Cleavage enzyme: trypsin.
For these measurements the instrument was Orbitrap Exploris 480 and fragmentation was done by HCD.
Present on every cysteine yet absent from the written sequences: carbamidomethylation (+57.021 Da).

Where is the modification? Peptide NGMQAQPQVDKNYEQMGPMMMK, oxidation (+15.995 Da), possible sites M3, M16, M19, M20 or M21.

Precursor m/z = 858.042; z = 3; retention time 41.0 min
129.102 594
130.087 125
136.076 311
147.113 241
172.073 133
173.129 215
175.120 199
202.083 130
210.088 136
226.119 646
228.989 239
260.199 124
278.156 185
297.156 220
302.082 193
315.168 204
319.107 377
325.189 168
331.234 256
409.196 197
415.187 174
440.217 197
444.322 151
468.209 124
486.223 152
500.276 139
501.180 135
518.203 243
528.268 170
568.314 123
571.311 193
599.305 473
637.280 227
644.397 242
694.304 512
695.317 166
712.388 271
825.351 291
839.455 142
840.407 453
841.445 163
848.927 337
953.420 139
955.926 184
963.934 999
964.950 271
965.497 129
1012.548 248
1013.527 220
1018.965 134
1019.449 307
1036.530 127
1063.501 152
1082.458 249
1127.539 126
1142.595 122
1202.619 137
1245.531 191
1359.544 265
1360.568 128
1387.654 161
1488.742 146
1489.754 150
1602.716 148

The modification is on M3: NGM(+15.99)QAQPQVDKNYEQMGPMMMK. Modification at M3 explains b3 at 319.107, y7 at 825.351 and y16²⁺ at 963.934; modification at M16 does not. Fits M3, not M19: b3 at 319.107, y6 at 694.304 and y16²⁺ at 963.934. On the basis of b3 at 319.107, y6 at 694.304 and y16²⁺ at 963.934, the site that fits is M3, not M20.

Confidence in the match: 99%
Peak labels:
- 129.102: y1-H2O
- 130.087: y1-NH3
- 136.076: Y immonium
- 147.113: y1
- 172.073: b2
- 278.156: y2
- 297.156: int AQP
- 302.082: b3-NH3
- 319.107: b3
- 325.189: int PQV
- 409.196: y3
- 440.217: int PQVD
- 501.180: b5-NH3
- 518.203: b5
- 568.314: int PQVDK
- 637.280: y5
- 694.304: y6
- 825.351: y7
- 953.420: y8
- 963.934: y16²⁺
- 1018.965: y17-H2O²⁺
- 1019.449: y17-NH3²⁺
- 1063.501: y18²⁺
- 1082.458: y9
- 1245.531: y10
- 1359.544: y11
- 1602.716: b14-NH3